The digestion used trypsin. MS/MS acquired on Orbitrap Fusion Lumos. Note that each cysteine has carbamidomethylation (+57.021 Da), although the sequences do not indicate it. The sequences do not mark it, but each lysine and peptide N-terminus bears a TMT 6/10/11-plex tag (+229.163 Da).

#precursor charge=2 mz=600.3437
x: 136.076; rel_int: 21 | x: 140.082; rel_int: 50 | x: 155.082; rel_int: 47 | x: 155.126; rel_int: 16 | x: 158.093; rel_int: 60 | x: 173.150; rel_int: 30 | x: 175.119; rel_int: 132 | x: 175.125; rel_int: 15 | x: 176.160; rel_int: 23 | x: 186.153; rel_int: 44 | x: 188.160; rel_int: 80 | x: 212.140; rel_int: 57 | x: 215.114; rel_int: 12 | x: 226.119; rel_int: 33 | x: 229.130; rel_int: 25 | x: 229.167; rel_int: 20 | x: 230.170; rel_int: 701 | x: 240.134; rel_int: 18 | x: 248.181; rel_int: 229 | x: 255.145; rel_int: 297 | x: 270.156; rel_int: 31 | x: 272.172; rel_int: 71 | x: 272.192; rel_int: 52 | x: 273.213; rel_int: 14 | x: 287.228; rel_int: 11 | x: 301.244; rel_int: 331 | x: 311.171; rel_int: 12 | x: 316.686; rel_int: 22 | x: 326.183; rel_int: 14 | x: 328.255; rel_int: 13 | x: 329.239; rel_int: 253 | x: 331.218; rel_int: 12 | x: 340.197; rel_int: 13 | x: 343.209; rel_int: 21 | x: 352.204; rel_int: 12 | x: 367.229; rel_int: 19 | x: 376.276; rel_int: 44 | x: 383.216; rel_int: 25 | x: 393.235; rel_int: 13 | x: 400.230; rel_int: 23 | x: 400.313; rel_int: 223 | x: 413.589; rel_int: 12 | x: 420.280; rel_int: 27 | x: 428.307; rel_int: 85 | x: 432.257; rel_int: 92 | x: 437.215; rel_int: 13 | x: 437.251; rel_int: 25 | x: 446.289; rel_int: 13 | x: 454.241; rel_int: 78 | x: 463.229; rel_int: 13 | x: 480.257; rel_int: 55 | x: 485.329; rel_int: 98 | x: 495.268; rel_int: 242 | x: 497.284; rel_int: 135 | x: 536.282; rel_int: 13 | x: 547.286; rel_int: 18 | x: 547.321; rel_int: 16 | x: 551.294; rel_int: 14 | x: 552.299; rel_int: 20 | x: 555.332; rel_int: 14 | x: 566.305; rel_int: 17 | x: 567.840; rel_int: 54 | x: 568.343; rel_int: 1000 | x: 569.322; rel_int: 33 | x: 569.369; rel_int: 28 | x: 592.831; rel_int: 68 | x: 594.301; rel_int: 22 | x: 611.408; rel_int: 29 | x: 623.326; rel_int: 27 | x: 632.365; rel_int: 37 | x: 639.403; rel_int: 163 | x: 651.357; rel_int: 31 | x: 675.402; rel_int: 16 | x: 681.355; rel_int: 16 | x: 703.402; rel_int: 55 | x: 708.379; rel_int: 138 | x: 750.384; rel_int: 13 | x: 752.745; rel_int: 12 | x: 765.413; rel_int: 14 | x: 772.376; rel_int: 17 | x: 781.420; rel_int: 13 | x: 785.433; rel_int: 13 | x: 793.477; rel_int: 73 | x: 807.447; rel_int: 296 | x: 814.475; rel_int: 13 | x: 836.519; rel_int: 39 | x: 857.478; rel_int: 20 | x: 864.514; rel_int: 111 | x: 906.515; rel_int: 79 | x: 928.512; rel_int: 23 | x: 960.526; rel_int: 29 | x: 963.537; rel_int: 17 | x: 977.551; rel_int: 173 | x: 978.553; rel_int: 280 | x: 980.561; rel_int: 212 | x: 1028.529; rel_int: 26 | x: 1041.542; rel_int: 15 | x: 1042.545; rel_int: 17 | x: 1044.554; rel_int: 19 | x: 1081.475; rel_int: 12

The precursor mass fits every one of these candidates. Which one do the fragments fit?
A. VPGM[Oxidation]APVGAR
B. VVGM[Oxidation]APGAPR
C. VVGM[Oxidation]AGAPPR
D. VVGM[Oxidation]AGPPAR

Which one? B, VVGM[Oxidation]APGAPR.

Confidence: very strong, 99%
Fragment annotation: 158.093 = y1-NH3; 175.119 = y1; 226.119 = internal APG; 230.170 = cleaved tag; 255.145 = y2-NH3; 272.172 = y2; 301.244 = a1; 326.183 = y3-NH3; 329.239 = b1; 343.209 = y3; 400.230 = y4; 400.313 = a2; 428.307 = b2; 480.257 = y5-NH3; 485.329 = b3; 497.284 = y5; 551.294 = y6-NH3; 568.343 = precursor-CH4SO^2; 632.365 = b4; 639.403 = b5-CH4SO; 651.357 = y7-CH4SO; 675.402 = a5; 703.402 = b5; 708.379 = y8-CH4SO; 772.376 = y8; 793.477 = b7-CH4SO; 807.447 = y9-CH4SO; 857.478 = b7; 864.514 = b8-CH4SO; 928.512 = b8